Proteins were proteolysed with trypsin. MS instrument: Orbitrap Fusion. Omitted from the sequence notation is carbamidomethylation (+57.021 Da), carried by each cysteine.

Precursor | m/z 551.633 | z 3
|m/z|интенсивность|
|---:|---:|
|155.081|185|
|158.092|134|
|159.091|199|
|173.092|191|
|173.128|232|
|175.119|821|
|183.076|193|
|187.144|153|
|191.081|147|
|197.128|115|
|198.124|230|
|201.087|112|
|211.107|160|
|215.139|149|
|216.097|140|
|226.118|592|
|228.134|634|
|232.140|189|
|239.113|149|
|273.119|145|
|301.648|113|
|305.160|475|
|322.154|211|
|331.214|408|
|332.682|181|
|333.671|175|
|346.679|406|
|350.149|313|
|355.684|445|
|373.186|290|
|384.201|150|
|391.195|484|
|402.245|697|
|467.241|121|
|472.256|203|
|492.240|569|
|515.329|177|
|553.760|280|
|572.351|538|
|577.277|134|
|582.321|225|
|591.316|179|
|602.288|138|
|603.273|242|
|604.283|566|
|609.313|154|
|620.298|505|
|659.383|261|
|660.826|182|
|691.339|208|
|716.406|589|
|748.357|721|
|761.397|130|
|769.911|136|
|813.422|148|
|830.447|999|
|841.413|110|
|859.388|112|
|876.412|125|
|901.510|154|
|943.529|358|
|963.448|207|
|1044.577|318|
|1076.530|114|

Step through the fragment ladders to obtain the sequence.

Since the precursor at m/z 551.633 has charge 3+, its neutral mass is 1651.877 Da.

y ions, from the C-terminus, starting at water plus a proton (19.018):
y1 175.119: +156.101 = R
y2 232.140: +57.021 = G
y4 402.245: +170.105 = possibly A + V, or G + L/I (order not shown)
y5 515.329: +113.084 = L/I
y6 572.351: +57.022 = G
y7 659.383: +87.032 = S
y8 716.406: +57.023 = G
y9 830.447: +114.041 = N
y10 943.529: +113.082 = L/I
y11 1044.577: +101.048 = T
MH+ minus the last y ion: 608.31 = an unresolved gap

The b-ion series, read from the N-terminus, with a start of 1.007 (one proton):
b2 226.118: +225.111 = possibly P + Q (order not shown)
b3 373.186: +147.068 = F
b4 472.256: +99.070 = V
b5 609.313: +137.057 = H

That gives (225.111 Da)FVHTLNGSGL(170.105 Da)GR; these steps do not settle the rest. Each L may be isoleucine.

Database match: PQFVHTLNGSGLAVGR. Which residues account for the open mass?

- PQ: calculated 225.111, observed 225.111
- AV: calculated 170.106, observed 170.105
Its calculated mass is 1651.879 Da, and the precursor gives 1651.877.

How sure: secure, 99%
Peak identities:
158.092	y1-NH3
175.119	y1
187.144	int TL-CO
197.128	int TL-H2O
198.124	a2
215.139	int TL
226.118	b2
228.134	int LN
232.140	y2
239.113	int HT
305.160	b5++
346.679	b6-H2O++
355.684	b6++
373.186	b3
384.201	int FVH
402.245	y4
472.256	b4
515.329	y5
572.351	y6
582.321	y12-H2O++
591.316	y12++
609.313	b5
659.383	y7
716.406	y8
769.911	y15-NH3++
813.422	y9-NH3
830.447	y9
943.529	y10
1044.577	y11